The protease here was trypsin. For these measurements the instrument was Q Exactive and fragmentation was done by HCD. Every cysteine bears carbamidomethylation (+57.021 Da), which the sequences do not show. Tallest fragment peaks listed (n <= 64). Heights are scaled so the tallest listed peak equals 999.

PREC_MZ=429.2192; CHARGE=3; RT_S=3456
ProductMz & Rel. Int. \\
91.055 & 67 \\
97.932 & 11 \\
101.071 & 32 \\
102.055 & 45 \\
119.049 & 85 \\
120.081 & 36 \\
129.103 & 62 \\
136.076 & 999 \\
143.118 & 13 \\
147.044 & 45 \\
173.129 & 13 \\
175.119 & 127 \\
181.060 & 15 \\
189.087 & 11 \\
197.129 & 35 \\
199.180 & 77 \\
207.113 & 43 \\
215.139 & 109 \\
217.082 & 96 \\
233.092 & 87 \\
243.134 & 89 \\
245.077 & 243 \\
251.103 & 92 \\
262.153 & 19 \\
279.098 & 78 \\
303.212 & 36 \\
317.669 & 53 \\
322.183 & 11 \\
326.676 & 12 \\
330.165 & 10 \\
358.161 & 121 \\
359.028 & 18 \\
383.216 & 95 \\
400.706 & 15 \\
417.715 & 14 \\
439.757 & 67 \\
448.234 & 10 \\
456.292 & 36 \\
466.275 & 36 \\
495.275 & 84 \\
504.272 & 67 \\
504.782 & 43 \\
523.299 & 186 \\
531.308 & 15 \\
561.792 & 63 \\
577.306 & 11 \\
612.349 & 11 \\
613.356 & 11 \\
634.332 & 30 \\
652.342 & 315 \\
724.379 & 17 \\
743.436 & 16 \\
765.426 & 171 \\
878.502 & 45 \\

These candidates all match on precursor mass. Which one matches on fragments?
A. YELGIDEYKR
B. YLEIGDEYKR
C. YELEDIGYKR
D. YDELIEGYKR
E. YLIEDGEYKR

D
Per candidate, the matched b and y ions number 4 for A, 4 for B, 6 for C, 14 for D and 6 for E.

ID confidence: 99%
Fragment assignments:
mz,ion
175.12,y1
303.21,y2
466.28,y3
523.30,y4
262.15,y4++
652.34,y5
326.68,y5++
765.43,y6
383.22,y6++
878.50,y7
439.76,y7++
504.27,y8++
561.79,y9++
279.10,b2
634.33,y5-H2O
317.67,y5-H2O++
495.28,y8-H2O++
251.10,a2
215.14,EL-CO internal
217.08,DE-CO internal
243.13,EL internal
245.08,DE internal
358.16,DEL internal
102.06,immonium E
136.08,immonium Y